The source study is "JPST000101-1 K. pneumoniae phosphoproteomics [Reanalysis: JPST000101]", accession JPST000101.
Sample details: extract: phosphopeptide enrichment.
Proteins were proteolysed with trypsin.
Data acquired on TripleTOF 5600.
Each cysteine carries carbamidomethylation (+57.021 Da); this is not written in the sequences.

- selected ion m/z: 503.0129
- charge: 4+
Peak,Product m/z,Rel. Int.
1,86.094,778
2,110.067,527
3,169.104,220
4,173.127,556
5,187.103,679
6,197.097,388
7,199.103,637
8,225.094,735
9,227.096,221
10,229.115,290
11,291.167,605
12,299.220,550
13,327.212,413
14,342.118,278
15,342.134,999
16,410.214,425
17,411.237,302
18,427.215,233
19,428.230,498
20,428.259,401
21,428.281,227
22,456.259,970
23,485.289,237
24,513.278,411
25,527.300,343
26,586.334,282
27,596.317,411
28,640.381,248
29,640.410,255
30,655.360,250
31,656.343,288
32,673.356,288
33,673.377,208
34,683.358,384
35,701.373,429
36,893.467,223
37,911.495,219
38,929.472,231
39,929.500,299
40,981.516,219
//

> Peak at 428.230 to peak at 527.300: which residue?
The gap amounts to 99.070; the matching residue is valine (V) at residue mass 99.068.

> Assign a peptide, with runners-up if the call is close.
RGIEGTSLDVPEDIVHSGK
Confidence: confident, 99%

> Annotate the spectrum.
86.094	immonium L/I
291.167	y3
299.220	a3
327.212	b3
342.134	PED internal
410.214	y4-H2O
428.230	y4
456.259	b4
485.289	a5
513.278	b5
527.300	y5
596.317	b6-H2O
640.381	y6
683.358	b7-H2O
701.373	b7
929.472	b9
981.516	y9

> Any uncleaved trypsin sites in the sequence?
Number missed: 1, directly after R1.

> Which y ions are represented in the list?
y3, y4, y5, y6 and y9.

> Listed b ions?
b3, b4, b5, b7 and b9.

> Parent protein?
Nucleotide-binding protein KPN78578_03700 (KPN78578_03700, A6T5G0), residues 72 to 90.